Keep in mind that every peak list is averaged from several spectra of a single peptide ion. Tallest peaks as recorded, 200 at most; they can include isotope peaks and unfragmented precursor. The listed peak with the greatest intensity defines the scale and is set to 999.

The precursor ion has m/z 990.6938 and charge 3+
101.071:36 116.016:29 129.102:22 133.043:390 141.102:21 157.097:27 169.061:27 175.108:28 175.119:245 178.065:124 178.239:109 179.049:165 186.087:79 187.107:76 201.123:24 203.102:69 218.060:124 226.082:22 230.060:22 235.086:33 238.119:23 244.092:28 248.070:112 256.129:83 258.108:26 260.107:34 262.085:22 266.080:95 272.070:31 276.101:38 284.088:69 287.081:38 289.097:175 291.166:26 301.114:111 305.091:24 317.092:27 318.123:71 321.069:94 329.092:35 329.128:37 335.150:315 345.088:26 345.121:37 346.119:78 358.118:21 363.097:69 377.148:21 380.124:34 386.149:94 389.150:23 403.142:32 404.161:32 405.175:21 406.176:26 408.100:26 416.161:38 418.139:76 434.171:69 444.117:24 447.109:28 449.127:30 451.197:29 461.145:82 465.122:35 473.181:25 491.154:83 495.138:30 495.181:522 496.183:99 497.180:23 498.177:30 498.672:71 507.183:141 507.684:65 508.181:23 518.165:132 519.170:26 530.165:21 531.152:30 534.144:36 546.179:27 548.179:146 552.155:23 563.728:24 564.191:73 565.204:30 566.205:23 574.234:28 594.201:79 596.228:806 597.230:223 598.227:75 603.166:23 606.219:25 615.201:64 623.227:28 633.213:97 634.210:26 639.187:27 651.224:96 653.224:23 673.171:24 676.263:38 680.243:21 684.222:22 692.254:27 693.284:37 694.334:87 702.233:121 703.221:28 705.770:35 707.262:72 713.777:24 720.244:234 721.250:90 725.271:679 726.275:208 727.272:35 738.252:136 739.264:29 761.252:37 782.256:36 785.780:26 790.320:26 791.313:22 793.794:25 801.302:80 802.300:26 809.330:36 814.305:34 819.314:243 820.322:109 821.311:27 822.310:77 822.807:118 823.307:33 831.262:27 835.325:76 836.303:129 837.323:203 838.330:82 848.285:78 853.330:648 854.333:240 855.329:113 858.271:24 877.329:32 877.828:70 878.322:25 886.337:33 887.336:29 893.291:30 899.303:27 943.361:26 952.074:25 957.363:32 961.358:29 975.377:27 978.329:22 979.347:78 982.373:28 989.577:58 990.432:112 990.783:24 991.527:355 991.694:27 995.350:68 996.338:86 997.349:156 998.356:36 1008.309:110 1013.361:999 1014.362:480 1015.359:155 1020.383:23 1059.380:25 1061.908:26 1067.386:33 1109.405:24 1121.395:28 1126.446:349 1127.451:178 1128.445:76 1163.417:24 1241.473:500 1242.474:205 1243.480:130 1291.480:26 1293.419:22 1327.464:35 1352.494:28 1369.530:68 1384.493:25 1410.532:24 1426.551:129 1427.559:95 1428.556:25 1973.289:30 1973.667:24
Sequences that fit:
1. VSSC[Carbamidomethyl]C[Carbamidomethyl]GSVC[Carbamidomethyl]SDQGC[Carbamidomethyl]GQDLC[Carbamidomethyl]QETC[Carbamidomethyl]C[Carbamidomethyl]R [99%]
Mods: carbamidomethylation on C4, carbamidomethylation on C5, carbamidomethylation on C9, carbamidomethylation on C14, carbamidomethylation on C19, carbamidomethylation on C23 and carbamidomethylation on C24
Chemical formula: C107H176N38O47S7
Theoretical neutral mass: 2969.0595 Da
Intensity explained: 75%
Cleavages seen: 21 of 24
Source protein: Keratin-associated protein 4-9 (KRTAP4-9, Q9BYQ8)
Protein positions: 2-26
Organism: Homo sapiens
Order taken from the database: V1-S2, S3-C4, S10-D11
Annotation:
101.071: imm. Q
133.043: imm. C(cam)
175.119: y(1)
186.087: QG internal
187.107: b(2)
218.060: C[Carbamidomethyl]G internal
230.060: SC[Carbamidomethyl]-H2O internal
244.092: DQ internal
248.070: SC[Carbamidomethyl] internal
256.129: b(3)-H2O
258.108: QE internal
260.107: VC[Carbamidomethyl] internal
262.085: TC[Carbamidomethyl] internal
287.081: C[Carbamidomethyl]GS-H2O internal
289.097: C[Carbamidomethyl]Q internal
301.114: DQG internal
305.091: C[Carbamidomethyl]GS internal
318.123: y(2)-NH3
321.069: C[Carbamidomethyl]C[Carbamidomethyl] internal
335.150: y(2)
345.088: C[Carbamidomethyl]SD-H2O internal
346.119: QGC[Carbamidomethyl] internal
363.097: C[Carbamidomethyl]SD internal
389.150: DLC[Carbamidomethyl] internal
403.142: QGC[Carbamidomethyl]G internal
404.161: C[Carbamidomethyl]GSV internal
406.176: a(4)
408.100: SC[Carbamidomethyl]C[Carbamidomethyl] internal
416.161: b(4)-H2O
418.139: C[Carbamidomethyl]QE internal
434.171: b(4)
461.145: DQGC[Carbamidomethyl] internal
465.122: SC[Carbamidomethyl]C[Carbamidomethyl]G internal
491.154: C[Carbamidomethyl]SDQ internal
495.138: SSC[Carbamidomethyl]C[Carbamidomethyl] internal
495.181: y(3)
496.183: y(3) isotope
497.180: y(3) 2nd isotope
498.177: y(7)-H2O 2+
498.672: y(7)-NH3 2+
507.183: y(7) 2+
507.684: y(7) 2+ isotope
508.181: y(7) 2+ 2nd isotope
563.728: y(8) 2+
566.205: a(5)
594.201: b(5)
596.228: y(4)
597.230: y(4) isotope
598.227: y(4) 2nd isotope
623.227: a(6)
633.213: b(6)-H2O
634.210: b(6)-H2O isotope
651.224: b(6)
676.263: y(10)-H2O 2+
707.262: y(5)-H2O
713.777: y(11) 2+
720.244: b(7)-H2O
721.250: b(7)-H2O isotope
725.271: y(5)
726.275: y(5) isotope
727.272: y(5) 2nd isotope
738.252: b(7)
739.264: b(7) isotope
793.794: y(12) 2+
809.330: a(8)
819.314: b(8)-H2O
820.322: b(8)-H2O isotope
822.310: y(13) 2+
822.807: y(13) 2+ isotope
823.307: y(13) 2+ 2nd isotope
835.325: y(6)-H2O
836.303: y(6)-NH3
837.323: b(8)
838.330: b(8) isotope
853.330: y(6)
854.333: y(6) isotope
855.329: y(6) 2nd isotope
877.329: y(14)-H2O 2+
877.828: y(14)-NH3 2+
878.322: y(14)-NH3 2+ isotope
886.337: y(14) 2+
979.347: b(9)-H2O
995.350: y(7)-H2O
996.338: y(7)-NH3
997.349: b(9)
998.356: b(9) isotope
1013.361: y(7)
1014.362: y(7) isotope
1015.359: y(7) 2nd isotope
1067.386: y(17) 2+
1126.446: y(8)
1127.451: y(8) isotope
1128.445: y(8) 2nd isotope
1241.473: y(9)
1242.474: y(9) isotope
1243.480: y(9) 2nd isotope
1327.464: b(12)
1352.494: y(10)-NH3
1369.530: y(10)
1384.493: b(13)
1426.551: y(11)
1427.559: y(11) isotope
1428.556: y(11) 2nd isotope

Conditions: Species of origin: Homo sapiens. The experiment used HCD for fragmentation.